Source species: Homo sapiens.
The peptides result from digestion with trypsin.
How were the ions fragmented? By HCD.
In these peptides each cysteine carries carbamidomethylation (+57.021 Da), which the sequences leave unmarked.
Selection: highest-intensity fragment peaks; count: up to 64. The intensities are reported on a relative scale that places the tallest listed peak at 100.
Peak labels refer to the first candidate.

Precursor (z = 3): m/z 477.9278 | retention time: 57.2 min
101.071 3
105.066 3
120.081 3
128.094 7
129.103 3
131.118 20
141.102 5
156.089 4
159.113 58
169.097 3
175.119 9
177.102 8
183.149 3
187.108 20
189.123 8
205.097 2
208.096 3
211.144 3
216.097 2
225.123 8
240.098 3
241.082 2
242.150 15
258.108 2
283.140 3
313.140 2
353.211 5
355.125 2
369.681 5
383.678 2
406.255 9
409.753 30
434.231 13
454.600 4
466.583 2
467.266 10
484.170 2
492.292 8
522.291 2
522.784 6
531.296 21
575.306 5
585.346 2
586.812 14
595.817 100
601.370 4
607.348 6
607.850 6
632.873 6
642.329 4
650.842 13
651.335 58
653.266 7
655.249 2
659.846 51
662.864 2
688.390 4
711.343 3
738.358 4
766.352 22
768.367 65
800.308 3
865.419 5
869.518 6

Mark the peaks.
y1 +R 175.119, y5²⁺ 353.211, y6²⁺ +I 409.753, y7²⁺ +D 467.266, y8²⁺ +Q 531.296, y9²⁺ +E 595.817, y10²⁺ +Q 659.846, b2 +IQ 242.150, y4-NH3 575.306, y5-NH3 688.390, y8-H2O²⁺ 522.291, y8-NH3²⁺ 522.784, y9-H2O²⁺ 586.812, y10-H2O²⁺ 650.842, y10-NH3²⁺ 651.335, b2-NH3 225.123, int. QE-H2O 240.098, int. QE 258.108, imm Q 101.071, imm F 120.081

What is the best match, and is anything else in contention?
IQEQDIINFRR
Match probability: 99%
Other possibilities: n/a

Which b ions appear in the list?
b2.